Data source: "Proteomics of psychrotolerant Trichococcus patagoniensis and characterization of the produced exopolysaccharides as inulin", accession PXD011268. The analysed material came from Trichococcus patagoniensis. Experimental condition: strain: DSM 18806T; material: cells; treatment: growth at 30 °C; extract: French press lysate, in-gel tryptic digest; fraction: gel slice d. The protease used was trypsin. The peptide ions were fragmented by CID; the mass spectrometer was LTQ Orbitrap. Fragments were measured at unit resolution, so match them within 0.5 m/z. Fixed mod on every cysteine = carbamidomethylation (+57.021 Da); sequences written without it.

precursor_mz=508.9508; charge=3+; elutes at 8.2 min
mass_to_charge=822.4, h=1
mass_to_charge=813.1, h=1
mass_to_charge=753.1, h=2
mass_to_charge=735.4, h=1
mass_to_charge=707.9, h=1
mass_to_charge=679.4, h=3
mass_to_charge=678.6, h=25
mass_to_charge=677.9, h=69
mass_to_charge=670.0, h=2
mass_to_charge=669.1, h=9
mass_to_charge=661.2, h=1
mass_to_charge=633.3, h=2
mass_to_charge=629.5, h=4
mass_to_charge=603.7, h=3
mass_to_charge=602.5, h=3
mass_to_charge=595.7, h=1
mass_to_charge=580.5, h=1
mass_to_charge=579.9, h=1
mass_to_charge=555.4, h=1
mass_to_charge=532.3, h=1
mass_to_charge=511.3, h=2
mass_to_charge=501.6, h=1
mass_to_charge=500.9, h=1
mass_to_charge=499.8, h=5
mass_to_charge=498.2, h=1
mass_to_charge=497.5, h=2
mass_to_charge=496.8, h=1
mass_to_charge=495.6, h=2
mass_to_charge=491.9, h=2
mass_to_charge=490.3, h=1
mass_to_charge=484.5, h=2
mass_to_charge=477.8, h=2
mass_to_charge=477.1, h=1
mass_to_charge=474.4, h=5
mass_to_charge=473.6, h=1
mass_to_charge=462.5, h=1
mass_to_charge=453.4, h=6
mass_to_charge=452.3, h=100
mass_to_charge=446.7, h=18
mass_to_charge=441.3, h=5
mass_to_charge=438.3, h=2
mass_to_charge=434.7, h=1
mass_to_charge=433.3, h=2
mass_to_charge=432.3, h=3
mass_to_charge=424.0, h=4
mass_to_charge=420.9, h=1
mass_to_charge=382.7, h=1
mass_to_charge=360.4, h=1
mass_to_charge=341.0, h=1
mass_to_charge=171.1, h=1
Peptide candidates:
- GLPVRGQNTKNNAR | confident
PTMs: none
Molecular formula: C62H109N25O20
Monoisotopic mass: 1523.8281 Da
Precursor error: +1.6 ppm
Matched intensity: 67%
Protein: Small ribosomal subunit protein uS13 (rpsM, A0A2T5IP93)
Location: 94-107
Neutral mass: 1523.831 Da
Order not shown by the fragments: G1-L2, V4-T9, N11-R14
Peaks accounted for: 446.7 is y12-H2O+++ or y12-NH3+++, 452.3 is y12+++, 474.4 is y4, 602.5 is y5, 629.5 is y11++, 669.1 is y12-H2O++, 677.9 is y12++